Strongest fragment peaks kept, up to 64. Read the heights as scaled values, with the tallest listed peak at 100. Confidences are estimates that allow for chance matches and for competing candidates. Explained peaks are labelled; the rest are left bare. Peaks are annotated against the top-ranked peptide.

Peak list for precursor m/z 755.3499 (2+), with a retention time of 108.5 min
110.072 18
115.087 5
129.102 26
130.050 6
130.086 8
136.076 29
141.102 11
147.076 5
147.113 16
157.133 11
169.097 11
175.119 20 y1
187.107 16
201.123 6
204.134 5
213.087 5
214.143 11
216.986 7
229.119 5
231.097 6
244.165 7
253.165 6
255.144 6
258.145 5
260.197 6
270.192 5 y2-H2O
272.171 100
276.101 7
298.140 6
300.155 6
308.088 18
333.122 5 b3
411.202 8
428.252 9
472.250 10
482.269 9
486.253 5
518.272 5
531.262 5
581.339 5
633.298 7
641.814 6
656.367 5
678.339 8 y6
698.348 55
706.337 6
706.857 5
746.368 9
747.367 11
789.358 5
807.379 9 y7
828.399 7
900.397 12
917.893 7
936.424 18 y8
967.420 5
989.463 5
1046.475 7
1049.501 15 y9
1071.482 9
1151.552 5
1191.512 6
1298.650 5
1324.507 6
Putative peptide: ANM[Oxidation]QLEESESSIR
Match probability: 90%
Close rivals: none close
Modified residues: oxidation on M3 | Precursor error: +5.0 ppm | Bonds covered: 6 of 12 | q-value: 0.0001 | Neutral mass: 1508.685 Da | Order not shown by the fragments: A1-M3, S8-I12
Probably mixed in: APPRDYQENYQSDPEAEPR [z=3] - b2 169.097, y2 272.171, y4 472.250, y6 698.348, b7 828.399, y8 900.397, b9 1071.482

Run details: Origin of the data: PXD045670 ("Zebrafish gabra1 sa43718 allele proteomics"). The origin of the sample is Danio rerio. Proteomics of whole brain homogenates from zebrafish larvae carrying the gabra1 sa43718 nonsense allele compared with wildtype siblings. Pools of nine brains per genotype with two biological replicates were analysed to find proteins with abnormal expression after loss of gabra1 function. Sample details: material: whole brain homogenate. The proteins were cleaved with trypsin. Spectrometer: Q Exactive.